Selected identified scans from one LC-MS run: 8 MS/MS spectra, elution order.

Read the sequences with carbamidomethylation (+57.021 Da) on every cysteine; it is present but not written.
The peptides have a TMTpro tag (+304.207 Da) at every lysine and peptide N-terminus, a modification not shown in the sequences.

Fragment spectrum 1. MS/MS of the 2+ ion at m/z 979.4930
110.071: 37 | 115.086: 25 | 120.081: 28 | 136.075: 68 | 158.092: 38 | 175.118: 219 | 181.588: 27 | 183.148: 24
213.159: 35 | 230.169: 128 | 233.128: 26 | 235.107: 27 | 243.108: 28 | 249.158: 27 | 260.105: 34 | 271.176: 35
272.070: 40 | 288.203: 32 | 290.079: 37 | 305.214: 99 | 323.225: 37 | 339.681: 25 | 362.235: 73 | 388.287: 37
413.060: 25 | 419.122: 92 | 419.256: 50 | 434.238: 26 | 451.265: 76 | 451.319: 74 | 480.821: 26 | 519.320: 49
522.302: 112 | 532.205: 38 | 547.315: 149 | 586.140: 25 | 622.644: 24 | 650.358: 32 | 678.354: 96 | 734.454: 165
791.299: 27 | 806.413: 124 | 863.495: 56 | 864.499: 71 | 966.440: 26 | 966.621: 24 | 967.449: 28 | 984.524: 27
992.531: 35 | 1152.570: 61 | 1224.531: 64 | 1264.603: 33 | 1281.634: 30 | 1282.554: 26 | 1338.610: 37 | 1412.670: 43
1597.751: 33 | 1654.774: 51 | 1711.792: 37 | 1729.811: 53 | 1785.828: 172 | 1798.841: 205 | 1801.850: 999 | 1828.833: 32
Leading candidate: GGQMQCEELVAYLR
Certainty: firm
Could also be: none found
Chemical formula: C77[13C]7H137N21[15N]2O26S2
Mass error: -0.4 ppm
Intensity explained: 41%
Bonds covered: 12 of 13
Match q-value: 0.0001
Peak assignments: 175.118 [y(1)], 288.203 [y(2)], 451.265 [y(3)], 522.302 [y(4)], 734.454 [y(6)], 863.495 [y(7)], 992.531 [y(8)], 1152.570 [y(9)], 362.235 [b(1)], 419.256 [b(2)], 547.315 [b(3)], 678.354 [b(4)], 806.413 [b(5)], 966.440 [b(6)], 1224.531 [b(8)], 158.092 [y(1)-NH3], 271.176 [y(2)-NH3], 434.238 [y(3)-NH3], 519.320 [a(3)], 650.358 [a(4)], 419.122 [CEE internal], 532.205 [CEEL internal], 136.075 [imm(Y)], 305.214 [cleaved tag], 967.449 [b(6) 13C]

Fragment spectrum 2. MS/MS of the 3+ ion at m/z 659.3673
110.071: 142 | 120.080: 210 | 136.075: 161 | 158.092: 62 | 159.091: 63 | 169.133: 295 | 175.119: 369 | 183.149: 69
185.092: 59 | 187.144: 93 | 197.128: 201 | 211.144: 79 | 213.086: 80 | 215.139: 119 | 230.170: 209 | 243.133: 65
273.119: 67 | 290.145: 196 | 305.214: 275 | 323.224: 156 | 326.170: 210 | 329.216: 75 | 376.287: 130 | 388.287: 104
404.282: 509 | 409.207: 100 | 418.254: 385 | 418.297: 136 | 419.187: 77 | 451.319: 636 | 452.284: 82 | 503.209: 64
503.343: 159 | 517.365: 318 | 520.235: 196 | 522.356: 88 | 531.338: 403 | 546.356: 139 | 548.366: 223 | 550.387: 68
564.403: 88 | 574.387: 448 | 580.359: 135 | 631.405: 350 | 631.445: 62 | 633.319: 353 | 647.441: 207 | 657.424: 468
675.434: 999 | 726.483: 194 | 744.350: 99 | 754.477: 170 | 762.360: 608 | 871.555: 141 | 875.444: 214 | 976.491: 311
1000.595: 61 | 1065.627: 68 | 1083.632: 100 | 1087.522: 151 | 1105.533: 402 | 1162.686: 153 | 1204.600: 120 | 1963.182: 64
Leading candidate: VLGTPVETIELTEDR
Certainty: firm
Could also be: none found
Chemical formula: C80[13C]7H147N19[15N]2O30
Mass error: +0.1 ppm
Intensity explained: 62%
Bonds covered: 14 of 14
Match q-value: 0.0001
Peak assignments: 175.119 [y(1)], 290.145 [y(2)], 419.187 [y(3)], 520.235 [y(4)], 633.319 [y(5)], 762.360 [y(6)], 875.444 [y(7)], 976.491 [y(8)], 1105.533 [y(9)], 1204.600 [y(10)], 404.282 [b(1)], 517.365 [b(2)], 574.387 [b(3)], 675.434 [b(4)], 871.555 [b(6)], 1000.595 [b(7)], 158.092 [y(1)-NH3], 273.119 [y(2)-NH3], 503.209 [y(4)-NH3], 744.350 [y(6)-H2O], 1087.522 [y(9)-H2O], 657.424 [b(4)-H2O], 754.477 [b(5)-H2O], 1083.632 [b(8)-H2O], 376.287 [a(1)], 647.441 [a(4)], 169.133 [PV-CO internal], 187.144 [TI-CO internal], 197.128 [PV internal], 215.139 [TI internal], 243.133 [IE internal], 326.170 [PVE internal], 305.214 [cleaved tag]

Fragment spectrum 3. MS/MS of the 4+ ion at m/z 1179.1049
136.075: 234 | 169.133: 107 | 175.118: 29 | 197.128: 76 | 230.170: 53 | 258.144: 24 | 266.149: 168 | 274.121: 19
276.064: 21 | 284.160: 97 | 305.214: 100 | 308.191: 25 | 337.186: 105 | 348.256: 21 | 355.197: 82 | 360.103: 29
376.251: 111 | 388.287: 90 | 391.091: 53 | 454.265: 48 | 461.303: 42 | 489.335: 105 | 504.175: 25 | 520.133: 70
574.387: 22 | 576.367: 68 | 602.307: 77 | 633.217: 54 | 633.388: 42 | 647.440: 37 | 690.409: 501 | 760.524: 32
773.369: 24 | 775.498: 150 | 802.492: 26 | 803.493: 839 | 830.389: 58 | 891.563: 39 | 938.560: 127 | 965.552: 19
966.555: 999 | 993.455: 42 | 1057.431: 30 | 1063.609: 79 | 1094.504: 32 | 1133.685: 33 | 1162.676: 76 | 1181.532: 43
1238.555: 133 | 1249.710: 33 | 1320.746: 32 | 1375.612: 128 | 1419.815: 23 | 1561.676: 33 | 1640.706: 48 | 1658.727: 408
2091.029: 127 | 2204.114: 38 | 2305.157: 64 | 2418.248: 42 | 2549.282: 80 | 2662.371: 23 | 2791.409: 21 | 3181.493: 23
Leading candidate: ALSGGLYPVSAVLCDDEIMLTIKPGEHGSTYGGNPLGCR
Certainty: firm
Could also be: none found
Chemical formula: C193[13C]14H332N50[15N]4O64S3
Mass error: +0.2 ppm
Intensity explained: 92%
Bonds covered: 31 of 38
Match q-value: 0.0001
Peak assignments: 175.118 [y(1)], 602.307 [y(5)], 773.369 [y(7)], 830.389 [y(8)], 993.455 [y(9)], 1094.504 [y(10)], 1181.532 [y(11)], 1238.555 [y(12)], 1375.612 [y(13)], 1561.676 [y(15)], 1658.727 [y(16)], 2091.029 [y(17)], 2204.114 [y(18)], 2305.157 [y(19)], 2418.248 [y(20)], 2549.282 [y(21)], 2662.371 [y(22)], 2791.409 [y(23)], 3181.493 [y(26)], 376.251 [b(1)], 489.335 [b(2)], 576.367 [b(3)], 633.388 [b(4)], 690.409 [b(5)], 803.493 [b(6)], 966.555 [b(7)], 1063.609 [b(8)], 1162.676 [b(9)], 1249.710 [b(10)], 1320.746 [b(11)], 1419.815 [b(12)], 1640.706 [y(16)-H2O], 348.256 [a(1)], 775.498 [a(6)], 938.560 [a(7)], 169.133 [PV-CO internal], 197.128 [PV internal], 258.144 [LSG internal], 266.149 [PVS-H2O internal], 274.121 [LC internal], 276.064 [CD internal], 284.160 [PVS internal], 355.197 [PVSA internal], 360.103 [DDE internal], 391.091 [CDD internal], 454.265 [PVSAV internal], 504.175 [LCDD internal], 520.133 [CDDE internal], 647.440 [TIK internal], 760.524 [LTIK internal], 136.075 [imm(Y)], 305.214 [cleaved tag]

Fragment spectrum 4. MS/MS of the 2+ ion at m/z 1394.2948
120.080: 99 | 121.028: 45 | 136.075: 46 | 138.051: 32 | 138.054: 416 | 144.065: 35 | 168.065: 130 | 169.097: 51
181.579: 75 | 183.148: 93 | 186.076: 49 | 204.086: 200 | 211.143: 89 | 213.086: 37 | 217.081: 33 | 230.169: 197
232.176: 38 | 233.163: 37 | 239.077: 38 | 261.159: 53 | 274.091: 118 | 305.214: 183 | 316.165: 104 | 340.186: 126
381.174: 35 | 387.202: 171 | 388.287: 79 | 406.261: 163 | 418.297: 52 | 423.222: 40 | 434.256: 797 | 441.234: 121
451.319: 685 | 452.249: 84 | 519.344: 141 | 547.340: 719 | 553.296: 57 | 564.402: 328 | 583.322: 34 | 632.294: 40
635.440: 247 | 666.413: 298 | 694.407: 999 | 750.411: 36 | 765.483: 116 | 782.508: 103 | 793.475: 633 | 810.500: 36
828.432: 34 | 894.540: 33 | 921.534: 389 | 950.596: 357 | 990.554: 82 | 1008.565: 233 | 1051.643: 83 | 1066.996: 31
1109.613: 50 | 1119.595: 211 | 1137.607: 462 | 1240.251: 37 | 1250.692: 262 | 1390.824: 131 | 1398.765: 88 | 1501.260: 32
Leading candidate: ELFVQSEIFPLETPAFAIK
Certainty: firm
Could also be: none found
Chemical formula: C121[13C]14H209N23[15N]4O35
Mass error: -0.2 ppm
Intensity explained: 80%
Bonds covered: 15 of 18
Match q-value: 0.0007
Peak assignments: 451.319 [y(1)], 564.402 [y(2)], 635.440 [y(3)], 782.508 [y(4)], 950.596 [y(6)], 1051.643 [y(7)], 1390.824 [y(10)], 434.256 [b(1)], 547.340 [b(2)], 694.407 [b(3)], 793.475 [b(4)], 921.534 [b(5)], 1008.565 [b(6)], 1137.607 [b(7)], 1250.692 [b(8)], 765.483 [y(4)-NH3], 990.554 [b(6)-H2O], 1119.595 [b(7)-H2O], 406.261 [a(1)], 519.344 [a(2)], 666.413 [a(3)], 1109.613 [a(7)], 169.097 [PA internal], 183.148 [PL-CO internal], 211.143 [PL internal], 217.081 [SE internal], 233.163 [LF-CO internal], 261.159 [LF internal], 316.165 [PAF internal], 340.186 [PLE internal], 387.202 [PAFA internal], 441.234 [PLET internal], 120.080 [imm(F)], 305.214 [cleaved tag]

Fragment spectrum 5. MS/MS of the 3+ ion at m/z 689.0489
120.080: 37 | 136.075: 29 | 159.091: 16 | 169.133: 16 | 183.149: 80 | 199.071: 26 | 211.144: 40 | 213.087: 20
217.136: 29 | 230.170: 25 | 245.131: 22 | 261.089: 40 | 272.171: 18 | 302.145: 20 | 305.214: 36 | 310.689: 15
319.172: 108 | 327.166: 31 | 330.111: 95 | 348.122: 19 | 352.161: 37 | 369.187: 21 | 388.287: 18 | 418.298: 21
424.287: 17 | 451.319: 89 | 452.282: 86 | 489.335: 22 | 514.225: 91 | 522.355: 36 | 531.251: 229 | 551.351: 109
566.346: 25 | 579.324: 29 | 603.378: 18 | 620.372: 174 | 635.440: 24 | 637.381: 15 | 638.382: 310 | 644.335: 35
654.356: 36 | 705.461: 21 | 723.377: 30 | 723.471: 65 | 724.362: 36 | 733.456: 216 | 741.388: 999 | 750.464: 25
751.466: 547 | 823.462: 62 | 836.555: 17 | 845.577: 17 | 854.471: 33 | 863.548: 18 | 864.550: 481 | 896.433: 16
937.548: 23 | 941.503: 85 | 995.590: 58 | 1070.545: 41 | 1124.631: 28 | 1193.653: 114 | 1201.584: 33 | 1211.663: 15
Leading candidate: FVSILMESIPLPDRGS
Certainty: firm
Could also be: none found
Chemical formula: C87[13C]7H154N20[15N]2O27S
Mass error: -0.1 ppm
Intensity explained: 86%
Bonds covered: 12 of 15
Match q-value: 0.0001
Peak assignments: 319.172 [y(3)], 531.251 [y(5)], 644.335 [y(6)], 741.388 [y(7)], 854.471 [y(8)], 941.503 [y(9)], 1070.545 [y(10)], 1201.584 [y(11)], 452.282 [b(1)], 551.351 [b(2)], 638.382 [b(3)], 751.466 [b(4)], 864.550 [b(5)], 995.590 [b(6)], 1124.631 [b(7)], 1211.663 [b(8)], 302.145 [y(3)-NH3], 514.225 [y(5)-NH3], 723.377 [y(7)-H2O], 724.362 [y(7)-NH3], 620.372 [b(3)-H2O], 733.456 [b(4)-H2O], 1193.653 [b(8)-H2O], 424.287 [a(1)], 723.471 [a(4)], 836.555 [a(5)], 183.149 [IP-CO internal], 211.144 [IP internal], 213.087 [PD internal], 217.136 [LM-CO internal], 245.131 [LM internal], 261.089 [ME internal], 330.111 [MES-H2O internal], 348.122 [MES internal], 369.187 [PDR internal], 579.324 [PLPDR internal], 120.080 [imm(F)], 305.214 [cleaved tag]

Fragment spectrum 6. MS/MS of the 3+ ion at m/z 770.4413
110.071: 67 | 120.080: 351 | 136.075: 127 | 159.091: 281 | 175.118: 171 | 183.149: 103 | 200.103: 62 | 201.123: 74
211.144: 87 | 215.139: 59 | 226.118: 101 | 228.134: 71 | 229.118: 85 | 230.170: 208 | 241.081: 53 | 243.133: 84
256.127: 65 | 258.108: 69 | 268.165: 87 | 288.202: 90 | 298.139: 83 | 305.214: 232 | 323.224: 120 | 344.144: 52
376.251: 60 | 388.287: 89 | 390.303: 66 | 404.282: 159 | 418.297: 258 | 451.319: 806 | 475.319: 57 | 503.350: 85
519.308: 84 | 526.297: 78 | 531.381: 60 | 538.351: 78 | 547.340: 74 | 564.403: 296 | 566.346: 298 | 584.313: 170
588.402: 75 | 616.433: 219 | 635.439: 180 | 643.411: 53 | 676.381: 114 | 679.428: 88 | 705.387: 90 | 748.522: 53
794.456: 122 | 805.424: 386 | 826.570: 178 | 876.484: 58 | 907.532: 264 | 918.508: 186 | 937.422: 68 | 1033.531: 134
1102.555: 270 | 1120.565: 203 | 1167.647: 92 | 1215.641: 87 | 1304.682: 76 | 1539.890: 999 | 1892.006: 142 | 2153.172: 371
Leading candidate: LEEEIDSLAQELALK
Certainty: firm
Could also be: none found
Chemical formula: C90[13C]14H175N19[15N]4O34
Mass error: -0.1 ppm
Intensity explained: 36%
Bonds covered: 12 of 14
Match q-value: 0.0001
Peak assignments: 451.319 [y(1)], 564.403 [y(2)], 635.439 [y(3)], 748.522 [y(4)], 1892.006 [y(14)], 418.297 [b(1)], 547.340 [b(2)], 676.381 [b(3)], 805.424 [b(4)], 918.508 [b(5)], 1033.531 [b(6)], 1120.565 [b(7)], 1304.682 [b(9)], 1102.555 [b(7)-H2O], 1215.641 [b(8)-H2O], 390.303 [a(1)], 305.214 [cleaved tag]

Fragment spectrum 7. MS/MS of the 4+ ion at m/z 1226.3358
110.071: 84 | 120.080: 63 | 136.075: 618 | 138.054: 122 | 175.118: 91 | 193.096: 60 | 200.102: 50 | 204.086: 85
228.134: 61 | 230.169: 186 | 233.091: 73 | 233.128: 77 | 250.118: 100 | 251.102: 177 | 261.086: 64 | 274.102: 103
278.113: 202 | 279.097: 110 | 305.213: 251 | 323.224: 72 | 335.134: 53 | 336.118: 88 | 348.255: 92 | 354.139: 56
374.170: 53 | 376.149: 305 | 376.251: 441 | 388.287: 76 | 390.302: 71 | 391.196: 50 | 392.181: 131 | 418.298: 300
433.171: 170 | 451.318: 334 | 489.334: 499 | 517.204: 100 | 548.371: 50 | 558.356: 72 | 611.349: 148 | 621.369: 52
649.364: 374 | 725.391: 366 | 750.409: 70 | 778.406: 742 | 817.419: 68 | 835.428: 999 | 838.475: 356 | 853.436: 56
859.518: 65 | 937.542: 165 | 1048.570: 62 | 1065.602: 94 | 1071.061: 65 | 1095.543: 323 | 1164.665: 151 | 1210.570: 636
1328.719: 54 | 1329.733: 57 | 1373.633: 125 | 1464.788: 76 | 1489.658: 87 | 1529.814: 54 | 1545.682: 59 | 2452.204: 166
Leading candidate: ALCEGPYDYDGYNYLDYSADLFQAITDHYVQVLNCK
Certainty: good
Could also be: none found
Chemical formula: C209[13C]14H323N47[15N]4O69S2
Mass error: +0.3 ppm
Intensity explained: 82%
Bonds covered: 17 of 35
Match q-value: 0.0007
Peak assignments: 451.318 [y(1)], 611.349 [y(2)], 725.391 [y(3)], 838.475 [y(4)], 937.542 [y(5)], 1065.602 [y(6)], 1164.665 [y(7)], 1464.788 [y(9)], 376.251 [b(1)], 489.334 [b(2)], 649.364 [b(3)], 778.406 [b(4)], 835.428 [b(5)], 1095.543 [b(7)], 1210.570 [b(8)], 1373.633 [b(9)], 1545.682 [b(11)], 1048.570 [y(6)-NH3], 817.419 [b(5)-H2O], 348.255 [a(1)], 621.369 [a(3)], 750.409 [a(4)], 200.102 [QA internal], 228.134 [VQ internal], 233.091 [YS-H2O internal], 250.118 [YN-CO internal], 251.102 [YS internal], 274.102 [SAD internal], 278.113 [YN internal], 279.097 [YD internal], 335.134 [GYN internal], 336.118 [YDG internal], 354.139 [TDH internal], 376.149 [PYD internal], 391.196 [NYL internal], 392.181 [YLD internal], 433.171 [GPYD internal], 517.204 [TDHY internal], 110.071 [imm(H)], 120.080 [imm(F)], 136.075 [imm(Y)], 305.213 [cleaved tag]

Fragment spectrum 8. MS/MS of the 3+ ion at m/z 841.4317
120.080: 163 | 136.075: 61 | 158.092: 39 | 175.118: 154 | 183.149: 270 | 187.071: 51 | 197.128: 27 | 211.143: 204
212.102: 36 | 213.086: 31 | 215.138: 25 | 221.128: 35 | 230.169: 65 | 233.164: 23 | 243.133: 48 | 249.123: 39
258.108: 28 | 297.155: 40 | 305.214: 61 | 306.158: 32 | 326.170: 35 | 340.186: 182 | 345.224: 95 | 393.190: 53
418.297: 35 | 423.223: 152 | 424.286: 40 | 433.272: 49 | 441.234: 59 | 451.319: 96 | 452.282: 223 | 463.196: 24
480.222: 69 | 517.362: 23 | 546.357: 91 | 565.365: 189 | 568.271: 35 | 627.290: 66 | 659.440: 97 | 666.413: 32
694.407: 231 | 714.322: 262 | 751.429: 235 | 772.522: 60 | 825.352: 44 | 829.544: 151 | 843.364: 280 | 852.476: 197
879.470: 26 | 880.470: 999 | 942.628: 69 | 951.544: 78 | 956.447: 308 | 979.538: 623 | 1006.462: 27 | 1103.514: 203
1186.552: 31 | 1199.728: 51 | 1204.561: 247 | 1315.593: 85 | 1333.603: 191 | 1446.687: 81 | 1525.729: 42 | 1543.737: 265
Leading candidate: FLEGEVPLETFLESFSSMR
Certainty: firm
Could also be: none found
Chemical formula: C109[13C]7H177N23[15N]2O35S
Mass error: -0.1 ppm
Intensity explained: 83%
Bonds covered: 18 of 18
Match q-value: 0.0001
Peak assignments: 175.118 [y(1)], 306.158 [y(2)], 393.190 [y(3)], 480.222 [y(4)], 627.290 [y(5)], 714.322 [y(6)], 843.364 [y(7)], 956.447 [y(8)], 1103.514 [y(9)], 1204.561 [y(10)], 1333.603 [y(11)], 1446.687 [y(12)], 1543.737 [y(13)], 452.282 [b(1)], 565.365 [b(2)], 694.407 [b(3)], 751.429 [b(4)], 880.470 [b(5)], 979.538 [b(6)], 158.092 [y(1)-NH3], 463.196 [y(4)-NH3], 825.352 [y(7)-H2O], 1186.552 [y(10)-H2O], 1315.593 [y(11)-H2O], 1525.729 [y(13)-H2O], 424.286 [a(1)], 666.413 [a(3)], 852.476 [a(5)], 951.544 [a(6)], 183.149 [PL-CO internal], 187.071 [EG internal], 197.128 [VP internal], 211.143 [PL internal], 215.138 [LE-CO internal], 221.128 [TF-CO internal], 243.133 [LE internal], 249.123 [TF internal], 326.170 [EVP internal], 340.186 [PLE internal], 441.234 [PLET internal], 120.080 [imm(F)], 305.214 [cleaved tag]

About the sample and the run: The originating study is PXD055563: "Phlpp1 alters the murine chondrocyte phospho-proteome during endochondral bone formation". In terms of species, the sample is from Mus musculus. Recorded for this sample: material: chondrocytes; extract: total protein (unenriched); fraction: 11. Cleavage enzyme: trypsin. Instrument used: Orbitrap Fusion Lumos.